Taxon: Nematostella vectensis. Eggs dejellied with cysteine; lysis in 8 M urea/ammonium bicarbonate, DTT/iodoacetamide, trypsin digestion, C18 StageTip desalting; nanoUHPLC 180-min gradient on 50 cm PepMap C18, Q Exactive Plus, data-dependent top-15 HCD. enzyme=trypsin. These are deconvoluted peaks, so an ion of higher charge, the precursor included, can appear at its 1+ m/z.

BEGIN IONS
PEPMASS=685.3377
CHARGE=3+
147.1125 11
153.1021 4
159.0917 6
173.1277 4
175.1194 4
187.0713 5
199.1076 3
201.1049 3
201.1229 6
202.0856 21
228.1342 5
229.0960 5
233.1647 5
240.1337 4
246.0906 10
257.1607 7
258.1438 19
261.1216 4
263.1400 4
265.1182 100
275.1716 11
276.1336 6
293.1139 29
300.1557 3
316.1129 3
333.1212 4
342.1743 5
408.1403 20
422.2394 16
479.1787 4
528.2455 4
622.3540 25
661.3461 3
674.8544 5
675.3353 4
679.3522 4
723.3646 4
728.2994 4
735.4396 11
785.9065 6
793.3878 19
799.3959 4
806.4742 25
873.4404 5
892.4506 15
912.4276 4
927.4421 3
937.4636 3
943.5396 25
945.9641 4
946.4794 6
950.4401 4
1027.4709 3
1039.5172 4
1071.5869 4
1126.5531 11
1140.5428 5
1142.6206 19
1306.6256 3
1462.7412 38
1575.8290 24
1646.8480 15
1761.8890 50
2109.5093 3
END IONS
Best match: YEDALNNYQHALSLFQK (low, 50%); else YEDAINNYQHALSLFQK (low, 50%)
Mass alone cannot separate the I and L versions.
Measured neutral mass: 2052.991 Da
Fragment ions for the first candidate: 147.1125 = y1, 173.1277 = internal LS-CO, 187.0713 = internal DA, 201.1229 = internal LS, 228.1342 = internal LN, 257.1607 = y2-H2O, 258.1438 = y2-NH3, 265.1182 = a2, 275.1716 = y2, 276.1336 = internal FQ, 293.1139 = b2, 300.1557 = internal DAL, 316.1129 = internal EDA, 342.1743 = internal LNN, 408.1403 = b3, 422.2394 = y3, 479.1787 = b4, 622.3540 = y5, 674.8544 = y11++, 723.3646 = y12-NH3++, 735.4396 = y6, 806.4742 = y7, 937.4636 = y16-NH3++, 943.5396 = y8, 945.9641 = y16++, 1071.5869 = y9, 1462.7412 = y12, 1575.8290 = y13, 1646.8480 = y14, 1761.8890 = y15